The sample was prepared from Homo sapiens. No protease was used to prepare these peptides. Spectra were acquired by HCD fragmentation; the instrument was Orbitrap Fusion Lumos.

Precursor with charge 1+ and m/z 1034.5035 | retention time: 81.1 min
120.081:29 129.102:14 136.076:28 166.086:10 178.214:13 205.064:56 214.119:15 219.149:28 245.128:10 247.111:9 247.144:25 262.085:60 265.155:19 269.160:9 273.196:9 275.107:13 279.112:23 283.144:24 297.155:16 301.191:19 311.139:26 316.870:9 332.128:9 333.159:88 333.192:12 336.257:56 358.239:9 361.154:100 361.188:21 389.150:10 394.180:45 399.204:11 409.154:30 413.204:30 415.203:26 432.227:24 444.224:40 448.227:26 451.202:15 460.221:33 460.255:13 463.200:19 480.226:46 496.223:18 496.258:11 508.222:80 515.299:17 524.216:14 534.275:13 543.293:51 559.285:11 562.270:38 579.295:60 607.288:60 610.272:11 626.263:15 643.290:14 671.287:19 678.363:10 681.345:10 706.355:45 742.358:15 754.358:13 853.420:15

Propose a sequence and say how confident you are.
FVM(+15.99)GGVYFV
ID confidence: 0.99
Other contenders: none

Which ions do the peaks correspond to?
b5	508.222
b6	607.288
a6	579.295
b6-CH4SO	543.293
a5	480.226
b7-CH4SO	706.355
b3	394.180
b5-CH4SO	444.224
immonium F	120.081
immonium Y	136.076
a2	219.149
b2	247.144
y2	265.155
b8-CH4SO	853.420
b4	451.202

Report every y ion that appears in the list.
y2.

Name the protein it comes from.
Low-density lipoprotein receptor-related protein 5 (LRP5, O75197), residues 1398 to 1406.

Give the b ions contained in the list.
b2, b3, b4, b5 and b6.

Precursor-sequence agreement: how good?
The m/z calculates to 1034.5016, so the error is +1.9 ppm.